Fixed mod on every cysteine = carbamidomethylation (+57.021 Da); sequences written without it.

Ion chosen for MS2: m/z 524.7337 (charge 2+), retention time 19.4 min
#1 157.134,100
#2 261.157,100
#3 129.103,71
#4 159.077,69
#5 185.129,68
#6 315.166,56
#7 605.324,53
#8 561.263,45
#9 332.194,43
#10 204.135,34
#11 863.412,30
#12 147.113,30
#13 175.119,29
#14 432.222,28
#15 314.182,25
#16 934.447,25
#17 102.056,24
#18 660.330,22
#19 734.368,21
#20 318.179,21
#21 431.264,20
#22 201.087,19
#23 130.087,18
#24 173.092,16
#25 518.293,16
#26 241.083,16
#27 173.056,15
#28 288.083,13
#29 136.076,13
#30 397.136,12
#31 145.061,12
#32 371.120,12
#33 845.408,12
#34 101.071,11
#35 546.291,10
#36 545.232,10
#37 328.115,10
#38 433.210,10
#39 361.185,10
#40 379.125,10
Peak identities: 175.12 y1, 361.19 y3, 432.22 y4, 561.26 y5, 660.33 y6, 173.06 b2, 288.08 b3, 371.12 b4-H2O, 145.06 a2, 102.06 imm. E
Assignment: DGDTVEAGER
Certainty: 0.99
Chemical formula: C40H65N13O20; Calculated monoisotopic mass: 1047.4469 Da; Mass error: +5.7 ppm; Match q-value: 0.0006; Precursor neutral mass: 1047.453 Da
Probable co-eluting peptide: LAEESSVQGK, charge 2, m/z 524.27; its peaks: 147.11 y1, 185.13 b2, 204.14 y2, 332.19 y3, 431.26 y4, 518.29 y5, 605.32 y6, 734.37 y7, 863.41 y8, 934.45 y9

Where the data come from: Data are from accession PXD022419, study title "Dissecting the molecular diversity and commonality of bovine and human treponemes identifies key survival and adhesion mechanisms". Conditions of this sample: organism: Treponema sp. T19; material: cell pellet. Digestion protease: trypsin. The experiment used Q Exactive as its mass spectrometer.